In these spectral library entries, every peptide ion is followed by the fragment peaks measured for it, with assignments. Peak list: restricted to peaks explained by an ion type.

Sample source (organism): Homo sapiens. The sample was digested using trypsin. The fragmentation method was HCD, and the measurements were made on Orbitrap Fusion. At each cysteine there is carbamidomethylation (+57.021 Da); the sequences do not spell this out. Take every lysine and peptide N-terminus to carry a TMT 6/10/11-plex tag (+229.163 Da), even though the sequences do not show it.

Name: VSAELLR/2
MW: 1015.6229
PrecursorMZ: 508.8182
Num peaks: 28
157.1079 18 y(1)-18
158.0922 178 y(1)-17
159.0758 53 SA internal
175.1184 966 y(1)
199.1797 54 LL-28 internal
227.1759 29 LL internal
230.1694 837 intact tag
243.1331 26 EL internal
270.1062 19 SAE-18 internal
271.1758 142 y(2)-17
288.1190 109 SAE internal
288.2011 48 y(2)
301.2435 152 a(1)
314.1711 19 AEL internal
329.2381 157 b(1)
384.2596 56 y(3)-17
401.2853 217 y(3)
416.2672 101 b(2)
459.3123 43 a(3)
487.3060 232 b(3)
499.8111 39 parent-18^2
530.3237 20 y(4)
588.3546 150 a(4)
601.3660 60 y(5)
616.3483 999 b(4)
688.3974 237 y(6)
701.4393 95 a(5)
729.4322 428 b(5)
Certainty: 90%
Also possible: VSAEIIR (prob. 5%)

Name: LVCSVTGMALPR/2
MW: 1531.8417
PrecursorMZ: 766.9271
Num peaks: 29
158.0917 42 y(1)-17
175.1186 153 y(1)
230.1698 999 intact tag
255.1439 278 y(2)-17
260.1058 32 GMA internal
272.1714 182 y(2)
315.2583 232 a(1)
343.2532 487 b(1)
368.2281 30 y(3)-17
385.2549 35 y(3)
414.3326 24 a(2)
442.3209 151 b(2)
456.2903 27 y(4)
574.3522 71 a(3)
602.3495 84 b(3)
644.3507 61 y(6)
671.3809 44 b(4)-18
689.3834 106 b(4)
745.4042 87 y(7)
788.4586 112 b(5)
844.4640 43 y(8)
889.4963 50 b(6)
931.5157 111 y(9)
946.5211 215 b(7)
1077.5691 135 b(8)
1091.5322 282 y(10)
1148.5974 155 b(9)
1190.5985 321 y(11)
1261.6875 32 b(10)
Certainty: 99%

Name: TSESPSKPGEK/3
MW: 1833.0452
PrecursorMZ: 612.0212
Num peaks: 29
230.1696 999 intact tag
303.2219 79 a(1)
331.2174 151 b(1)
376.2744 202 y(1)
390.2535 37 a(2)
418.2486 63 b(2)
505.3100 34 y(2)
508.8260 70 y(5)^2
519.2972 75 a(3)
529.2777 35 b(3)-18
547.2894 228 b(3)
562.3370 82 y(3)
579.3308 42 b(7)-18^2
588.3344 334 b(7)^2
600.8710 204 y(7)^2
606.0157 80 parent-18^3
606.3454 142 parent-17^3
629.3812 36 SPSK internal
634.3221 217 b(4)
644.3849 191 y(8)^2
659.3903 931 y(4)
665.3702 40 b(9)^2
708.9039 30 y(9)^2
709.4043 35 y(9)^2 13C
729.8891 42 b(10)^2
752.4167 149 y(10)^2
790.4152 40 a(6)
818.4106 82 b(6)
1200.7250 58 y(7)
Certainty: 99%

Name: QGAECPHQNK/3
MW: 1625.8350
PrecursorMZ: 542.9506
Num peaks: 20
133.0424 516 imm C(cam)
207.1231 383 PH-28 internal
230.1698 999 intact tag
235.1184 321 PH internal
330.2340 164 a(1)
358.2289 179 b(1)
376.2764 444 y(1)
378.2205 221 y(4)^2
415.2471 136 b(2)
486.2848 367 b(3)
490.3193 560 y(2)
505.2370 154 b(7)^2
587.3325 170 a(4)
601.3501 247 y(3)-17
615.3272 806 b(4)
618.3759 628 y(3)
747.3629 373 a(5)
755.4360 205 y(4)
775.3597 661 b(5)
852.4799 150 y(5)
Certainty: 99%